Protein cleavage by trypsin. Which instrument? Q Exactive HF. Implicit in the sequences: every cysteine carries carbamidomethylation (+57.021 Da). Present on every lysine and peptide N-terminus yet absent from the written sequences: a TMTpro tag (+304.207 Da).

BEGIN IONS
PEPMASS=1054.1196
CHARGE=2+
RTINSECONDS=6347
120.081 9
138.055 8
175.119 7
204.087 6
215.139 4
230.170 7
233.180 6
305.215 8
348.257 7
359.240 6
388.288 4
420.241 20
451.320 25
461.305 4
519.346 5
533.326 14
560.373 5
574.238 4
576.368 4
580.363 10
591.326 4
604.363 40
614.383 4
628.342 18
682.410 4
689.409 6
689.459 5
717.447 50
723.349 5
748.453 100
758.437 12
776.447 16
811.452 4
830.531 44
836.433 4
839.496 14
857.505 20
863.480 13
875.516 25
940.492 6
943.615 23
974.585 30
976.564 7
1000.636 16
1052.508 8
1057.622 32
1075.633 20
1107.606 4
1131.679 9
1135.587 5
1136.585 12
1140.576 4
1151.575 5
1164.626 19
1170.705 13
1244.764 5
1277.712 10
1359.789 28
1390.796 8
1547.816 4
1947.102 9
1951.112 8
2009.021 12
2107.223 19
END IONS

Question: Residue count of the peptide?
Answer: Peptide length = 14 residues.

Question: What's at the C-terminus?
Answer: The residue is lysine (K).

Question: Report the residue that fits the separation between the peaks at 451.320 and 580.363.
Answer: They sit 129.043 apart, and that matches glutamate (E) (residue mass 129.043).

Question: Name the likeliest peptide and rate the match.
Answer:
* DLAILLGMLDPAEK (confidence 99%)

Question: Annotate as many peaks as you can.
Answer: y4 at 748.453; b4 at 717.447; b5 at 830.531; b3 at 604.363; b10 at 1359.789; y1 at 451.320; b6 at 943.615; b1 at 420.241; y8 at 1164.626; prec at 2107.223; b7 at 1000.636; b2 at 533.326; y5 at 863.480; y2 at 580.363; y9 at 1277.712; b8 at 1131.679; intact tag at 305.215; y10 at 1390.796; y6 at 976.564; b9 at 1244.764; a3 at 576.368; y7 at 1107.606

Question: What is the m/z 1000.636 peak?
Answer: The signal at m/z 1000.636 is annotated b7: the first 7 residues (DLAILLG), charge 1+.

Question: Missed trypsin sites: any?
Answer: Zero.

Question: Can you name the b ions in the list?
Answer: b1, b2, b3, b4, b5, b6, b7, b8, b9 and b10.

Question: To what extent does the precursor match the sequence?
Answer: Theoretical m/z = 1054.1201, thus error = -0.4 ppm.